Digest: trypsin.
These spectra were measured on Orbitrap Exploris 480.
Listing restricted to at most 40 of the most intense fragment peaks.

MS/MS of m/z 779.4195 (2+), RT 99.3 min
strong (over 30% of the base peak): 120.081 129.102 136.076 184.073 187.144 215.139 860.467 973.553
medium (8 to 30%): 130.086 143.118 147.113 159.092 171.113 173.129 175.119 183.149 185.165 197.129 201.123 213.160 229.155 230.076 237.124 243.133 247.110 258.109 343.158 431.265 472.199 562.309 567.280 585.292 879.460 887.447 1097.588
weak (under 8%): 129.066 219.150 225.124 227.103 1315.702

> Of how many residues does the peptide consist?
Number of residues: 14.

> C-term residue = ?
K, that is, lysine.

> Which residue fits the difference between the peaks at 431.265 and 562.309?
gap=131.044; residue=methionine (M); residue mass=131.040

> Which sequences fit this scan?
EIDNIIGQLMNGLK 0.99

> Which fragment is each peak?
129.102  y1-H2O
130.086  y1-NH3
147.113  y1
215.139  a2
225.124  b2-H2O
243.133  b2
431.265  y4
472.199  b4
562.309  y5
567.280  b5-H2O
585.292  b5
860.467  y8
973.553  y9
1315.702  y12

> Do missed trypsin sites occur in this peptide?
Zero.

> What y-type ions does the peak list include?
y1, y4, y5, y8, y9 and y12.